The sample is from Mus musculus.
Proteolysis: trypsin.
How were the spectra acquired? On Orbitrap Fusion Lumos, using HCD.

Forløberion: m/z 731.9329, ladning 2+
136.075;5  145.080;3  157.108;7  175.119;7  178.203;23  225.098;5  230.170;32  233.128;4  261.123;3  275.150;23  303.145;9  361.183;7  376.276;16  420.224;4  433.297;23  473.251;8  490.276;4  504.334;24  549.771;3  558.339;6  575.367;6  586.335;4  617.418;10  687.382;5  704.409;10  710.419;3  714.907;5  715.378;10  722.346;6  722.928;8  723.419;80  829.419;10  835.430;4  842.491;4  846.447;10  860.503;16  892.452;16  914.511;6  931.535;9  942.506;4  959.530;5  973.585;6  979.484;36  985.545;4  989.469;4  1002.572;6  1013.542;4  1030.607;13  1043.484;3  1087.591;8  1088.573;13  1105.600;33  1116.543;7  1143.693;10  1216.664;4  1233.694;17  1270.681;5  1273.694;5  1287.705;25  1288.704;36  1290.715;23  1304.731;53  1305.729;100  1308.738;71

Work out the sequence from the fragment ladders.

Precursor record: m/z 731.9329 | charge 2+ | neutral mass 1461.851 Da.

y ladder from the C-terminus, baseline water + proton = 19.018:
y1 376.276: +357.258 = K(+229.16)
y2 433.297: +57.021 = G
y3 504.334: +71.037 = A
y4 617.418: +113.084 = L/I
y6 860.503: +243.085 = possibly D + Q, or E + N, or G + W (order not shown)
y7 973.585: +113.082 = L/I
y8 1030.607: +57.022 = G
y9 1143.693: +113.086 = L/I
From the last y ion up to MH+: 319.17 = possibly R + Y (order not shown)

In the b series, reading runs from the N-terminus and begins at a proton (1.007):
b ion 490.276: +489.269 = a gap that this step does not resolve
b ion 846.447: +356.171 = a gap that this step does not resolve
b ion 959.530: +113.083 = L/I
b ion 1087.591: +128.061 = possibly Q, or A + G (order not shown)
Whole peptide (MH+, less water) minus the last b ion: 357.26 = K(+229.16)

What the steps support is {319.17}LGL{243.085}LAGK[TMT6plex]; they leave the rest open. L = Leu or Ile.

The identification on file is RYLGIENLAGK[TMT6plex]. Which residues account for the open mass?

RY accounts for the 319.17 gap (calc. 319.164).
EN accounts for the 243.085 gap (calc. 243.086).
Peptide mass: 1461.851 Da (calculated).

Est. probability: 99%
Interpreted peaks:
  136.075 imm. Y
  230.170 cleaved tag
  303.145 b2-NH3
  376.276 y1
  433.297 y2
  473.251 b4-NH3
  490.276 b4
  504.334 y3
  586.335 b5-NH3
  617.418 y4
  715.378 b6-NH3
  722.928 precursor-H2O++
  723.419 precursor-NH3++
  829.419 b7-NH3
  842.491 y6-H2O
  846.447 b7
  860.503 y6
  931.535 a8
  942.506 b8-NH3
  959.530 b8
  973.585 y7
  1013.542 b9-NH3
  1030.607 y8
  1087.591 b10
  1143.693 y9